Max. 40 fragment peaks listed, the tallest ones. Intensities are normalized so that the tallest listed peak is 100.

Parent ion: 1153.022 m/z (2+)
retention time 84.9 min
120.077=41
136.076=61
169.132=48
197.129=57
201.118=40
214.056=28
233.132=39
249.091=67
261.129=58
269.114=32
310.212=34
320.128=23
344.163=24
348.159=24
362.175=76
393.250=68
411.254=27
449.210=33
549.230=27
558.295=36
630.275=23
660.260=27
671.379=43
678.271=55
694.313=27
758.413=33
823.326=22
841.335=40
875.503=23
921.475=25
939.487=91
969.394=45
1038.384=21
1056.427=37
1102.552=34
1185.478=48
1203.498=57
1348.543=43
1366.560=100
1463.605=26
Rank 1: FGDSAAEYQSFYPVLTM(ox)LSY
Conf.: 0.98
Molecular formula: C107H149N21O34S; Calculated mass: 2304.0297 Da; Share of listed intensity explained: 82%; Bond coverage: 11 of 19; Order not shown by the fragments: F1-D3, S4-A6, V14-L15, T16-L18, S19-Y20
Annotated peaks: 269.11 = y2; 630.28 = y5; 939.49 = y8; 1102.55 = y9; 320.13 = b3; 549.23 = b6; 678.27 = b7; 841.34 = b8; 969.39 = b9; 1056.43 = b10; 1203.50 = b11; 1366.56 = b12; 1463.61 = b13; 921.48 = y8-H2O; 660.26 = b7-H2O; 823.33 = b8-H2O; 1185.48 = b11-H2O; 1348.54 = b12-H2O; 169.13 = int(PV-CO); 197.13 = int(PV); 233.13 = int(M(ox)L-CO); 249.09 = int(TM(ox)); 261.13 = int(M(ox)L); 310.21 = int(PVL); 344.16 = int(LTM(ox)-H2O); 348.16 = int(M(ox)LS); 362.18 = int(LTM(ox)); 449.21 = int(TM(ox)LS); 558.30 = int(PVLTM(ox)); 671.38 = int(PVLTM(ox)L); 136.08 = immonium Y

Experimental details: The protein sample was treated with trypsin for digestion.